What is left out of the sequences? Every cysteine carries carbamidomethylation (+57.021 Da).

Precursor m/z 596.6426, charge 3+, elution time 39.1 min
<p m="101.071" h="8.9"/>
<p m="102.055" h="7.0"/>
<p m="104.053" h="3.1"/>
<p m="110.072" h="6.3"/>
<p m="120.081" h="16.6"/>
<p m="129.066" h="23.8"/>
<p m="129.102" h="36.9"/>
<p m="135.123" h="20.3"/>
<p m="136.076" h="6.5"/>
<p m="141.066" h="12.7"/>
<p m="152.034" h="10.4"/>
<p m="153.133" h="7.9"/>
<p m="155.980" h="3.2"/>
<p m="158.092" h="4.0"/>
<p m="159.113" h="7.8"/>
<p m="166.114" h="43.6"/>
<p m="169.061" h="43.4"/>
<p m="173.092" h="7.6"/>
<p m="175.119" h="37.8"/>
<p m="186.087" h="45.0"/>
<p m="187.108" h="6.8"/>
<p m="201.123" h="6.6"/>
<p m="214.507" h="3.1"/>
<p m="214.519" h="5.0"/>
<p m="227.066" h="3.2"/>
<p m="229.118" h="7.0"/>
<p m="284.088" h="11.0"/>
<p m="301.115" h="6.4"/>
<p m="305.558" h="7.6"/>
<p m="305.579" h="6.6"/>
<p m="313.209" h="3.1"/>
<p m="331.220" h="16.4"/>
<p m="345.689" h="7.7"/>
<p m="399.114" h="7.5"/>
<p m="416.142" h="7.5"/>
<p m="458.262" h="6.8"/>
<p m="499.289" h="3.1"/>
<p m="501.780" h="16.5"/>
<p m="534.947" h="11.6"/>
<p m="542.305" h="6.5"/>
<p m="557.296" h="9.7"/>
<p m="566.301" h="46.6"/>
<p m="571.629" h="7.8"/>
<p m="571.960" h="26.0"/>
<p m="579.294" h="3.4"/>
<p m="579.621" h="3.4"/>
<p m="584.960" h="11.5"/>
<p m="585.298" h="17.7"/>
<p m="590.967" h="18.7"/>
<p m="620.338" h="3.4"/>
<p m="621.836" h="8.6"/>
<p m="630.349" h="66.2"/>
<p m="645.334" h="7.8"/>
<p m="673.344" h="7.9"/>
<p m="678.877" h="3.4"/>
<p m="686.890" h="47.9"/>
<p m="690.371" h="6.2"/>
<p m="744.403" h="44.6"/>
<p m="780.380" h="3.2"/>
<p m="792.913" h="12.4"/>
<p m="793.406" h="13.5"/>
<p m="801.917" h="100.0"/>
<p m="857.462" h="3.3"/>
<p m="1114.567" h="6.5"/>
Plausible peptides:
1. GQDDLKEQLAMVERR | confident
Modifications: none
Calculated mass: 1786.8996 Da
Error: +3.6 ppm
Bond coverage: 9 of 14
From protein: Myosin-4 (Myh4, Q5SX39)
Position in protein: 1667-1681
Taxon: Mus musculus
Measured neutral mass: 1786.906 Da
Order taken from the database: G1-Q2, Q8-A10, M11-E13
Interpreted peaks:
mz,ion
101.071,Q immonium
102.055,E immonium
104.053,M immonium
158.092,a2
166.114,y2++
169.061,b2-NH3
175.119,y1
186.087,b2
201.123,internal DL-CO
229.118,internal DL
284.088,b3-NH3
301.115,b3
313.209,y2-H2O
331.220,y2
345.689,y5++
399.114,b4-NH3
416.142,b4
499.289,internal LKEQ
501.780,y8++
534.947,y13+++
542.305,y4-NH3
557.296,y9-H2O++
566.301,y9++
590.967,precursor-NH3+++
621.836,y10-NH3++
630.349,y10++
673.344,y5-NH3
686.890,y11++
690.371,y5
744.403,y12++
792.913,y13-H2O++
793.406,y13-NH3++
801.917,y13++
857.462,y7-NH3
1114.567,y9-NH3

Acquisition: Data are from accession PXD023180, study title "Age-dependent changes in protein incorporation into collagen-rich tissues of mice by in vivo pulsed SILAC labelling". The sample was obtained from Mus musculus. Conditions of this sample: treatment: pulsed SILAC heavy lysine diet. The digesting enzyme was trypsin. Fragmented using HCD.